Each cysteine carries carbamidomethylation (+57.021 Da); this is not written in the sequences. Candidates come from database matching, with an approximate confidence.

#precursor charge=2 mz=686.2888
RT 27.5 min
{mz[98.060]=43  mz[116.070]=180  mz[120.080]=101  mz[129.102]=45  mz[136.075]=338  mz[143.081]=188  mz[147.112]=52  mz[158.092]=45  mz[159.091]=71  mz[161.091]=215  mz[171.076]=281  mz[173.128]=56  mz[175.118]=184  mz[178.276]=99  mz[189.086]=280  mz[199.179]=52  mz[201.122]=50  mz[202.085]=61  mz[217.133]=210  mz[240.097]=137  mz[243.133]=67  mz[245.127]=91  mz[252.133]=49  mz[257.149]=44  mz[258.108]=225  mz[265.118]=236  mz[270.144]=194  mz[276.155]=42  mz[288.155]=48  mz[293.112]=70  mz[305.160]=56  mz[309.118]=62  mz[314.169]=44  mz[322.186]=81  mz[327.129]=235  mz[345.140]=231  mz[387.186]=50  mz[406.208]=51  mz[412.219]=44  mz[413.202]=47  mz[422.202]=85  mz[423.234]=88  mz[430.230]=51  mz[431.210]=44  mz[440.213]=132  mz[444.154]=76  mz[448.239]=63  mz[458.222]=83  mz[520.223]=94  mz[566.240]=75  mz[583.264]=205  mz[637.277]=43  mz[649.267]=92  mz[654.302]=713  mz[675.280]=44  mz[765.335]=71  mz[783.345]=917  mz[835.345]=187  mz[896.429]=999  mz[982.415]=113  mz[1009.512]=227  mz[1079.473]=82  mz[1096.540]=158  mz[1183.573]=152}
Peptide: YEPFWEDEEK [99%]
Modified residues: none
Formula: C64H82N12O22
Calculated mass: 1370.5667 Da
Matched intensity: 17%
Species: Homo sapiens
Precursor neutral mass: 1370.563 Da
Residues whose order the peaks leave open: Y1-E2, D7-E8
Fragment ions:
imm(F) 120.080
y_1-H2O 129.102
imm(Y) 136.075
y_1 147.112
imm(W) 159.091
a_2 265.118
y_2 276.155
b_2 293.112
y_3-H2O 387.186
y_4 520.223
y_5 649.267
y_6 835.345
y_7 982.415
y_8 1079.473

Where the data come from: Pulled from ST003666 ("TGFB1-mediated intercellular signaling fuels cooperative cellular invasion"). The sample was taken from Homo sapiens. The sample: material: conditioned medium; strain: follower subpopulation. Protease for the digest: trypsin. Acquisition: HCD on Thermo Orbitrap Fusion Lumos Tribrid.